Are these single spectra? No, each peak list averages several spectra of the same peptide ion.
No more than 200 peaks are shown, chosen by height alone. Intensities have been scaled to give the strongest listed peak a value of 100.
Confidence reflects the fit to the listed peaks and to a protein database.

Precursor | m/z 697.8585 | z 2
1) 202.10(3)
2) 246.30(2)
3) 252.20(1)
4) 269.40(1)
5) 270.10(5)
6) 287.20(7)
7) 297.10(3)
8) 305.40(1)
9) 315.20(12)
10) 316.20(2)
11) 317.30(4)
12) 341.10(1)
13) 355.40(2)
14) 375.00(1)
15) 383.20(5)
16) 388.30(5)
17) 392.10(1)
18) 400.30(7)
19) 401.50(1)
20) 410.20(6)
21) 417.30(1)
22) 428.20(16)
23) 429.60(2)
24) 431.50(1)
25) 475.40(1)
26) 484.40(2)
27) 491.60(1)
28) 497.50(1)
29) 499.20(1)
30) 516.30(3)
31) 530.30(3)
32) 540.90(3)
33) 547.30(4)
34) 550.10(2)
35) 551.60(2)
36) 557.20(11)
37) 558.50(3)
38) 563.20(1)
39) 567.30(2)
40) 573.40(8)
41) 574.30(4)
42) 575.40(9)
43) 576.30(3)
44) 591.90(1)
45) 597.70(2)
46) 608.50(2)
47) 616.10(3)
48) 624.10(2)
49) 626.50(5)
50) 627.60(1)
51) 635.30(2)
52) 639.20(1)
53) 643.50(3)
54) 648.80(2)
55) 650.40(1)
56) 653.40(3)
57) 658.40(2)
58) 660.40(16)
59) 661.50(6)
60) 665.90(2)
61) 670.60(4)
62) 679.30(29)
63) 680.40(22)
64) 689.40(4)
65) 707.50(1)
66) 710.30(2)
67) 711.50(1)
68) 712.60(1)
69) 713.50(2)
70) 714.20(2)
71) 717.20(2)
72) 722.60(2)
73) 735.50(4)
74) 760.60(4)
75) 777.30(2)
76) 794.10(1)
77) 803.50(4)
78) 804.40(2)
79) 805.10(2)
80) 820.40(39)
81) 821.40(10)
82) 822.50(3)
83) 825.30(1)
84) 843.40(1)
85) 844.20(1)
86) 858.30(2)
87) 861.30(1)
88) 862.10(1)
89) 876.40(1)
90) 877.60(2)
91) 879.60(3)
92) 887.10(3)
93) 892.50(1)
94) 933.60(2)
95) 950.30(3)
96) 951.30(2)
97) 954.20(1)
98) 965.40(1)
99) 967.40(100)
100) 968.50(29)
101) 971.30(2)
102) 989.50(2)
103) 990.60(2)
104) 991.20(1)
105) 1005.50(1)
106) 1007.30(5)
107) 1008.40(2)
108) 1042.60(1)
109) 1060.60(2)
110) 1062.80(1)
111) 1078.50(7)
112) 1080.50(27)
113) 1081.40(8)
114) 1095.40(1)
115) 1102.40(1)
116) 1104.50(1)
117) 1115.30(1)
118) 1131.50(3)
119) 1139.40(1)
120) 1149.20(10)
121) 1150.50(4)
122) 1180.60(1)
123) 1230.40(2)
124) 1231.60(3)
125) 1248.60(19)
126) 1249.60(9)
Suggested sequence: SGGLIFC[+57.0215]SGQAAVK
Conf.: very high
Other contenders: nothing close
Mods: carbamidomethylation on C7
Elemental formula: C60H99N17O19S
Calculated monoisotopic mass: 1393.7024 Da
Matched intensity: 62%
Bonds covered: 11 of 13
Source protein: Protein mmf2, mitochondrial (mmf2, Q9UR06)
Protein positions: 23-36
Residues the ladder does not order: S1-G3
Fragment annotation: 246.30 y2+; 317.30 y3+; 388.30 y4+; 516.30 y5+; 573.40 y6+; 660.40 y7+; 820.40 y8+; 967.40 y9+; 1080.50 y10+; 540.90 y10++; 202.10 b3+; 315.20 b4+; 428.20 b5+; 575.40 b6+; 735.50 b7+; 1078.50 b11+; 1248.60 b13+; 297.10 b4-H2O+; 410.20 b5-H2O+; 557.20 b6-H2O+; 1131.50 b12-H2O+; 1231.60 b13-NH3+; 287.20 a4+; 400.30 a5+; 547.30 a6+; 574.30 y6+ 13C; 576.30 b6+ 13C; 661.50 y7+ 13C; 821.40 y8+ 13C; 968.50 y9+ 13C; 1081.40 y10+ 13C; 1249.60 b13+ 13C

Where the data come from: Biological source: Schizosaccharomyces pombe. Ion dissociation was performed by CID. Low-resolution MS/MS; allow 0.5 m/z on fragment masses.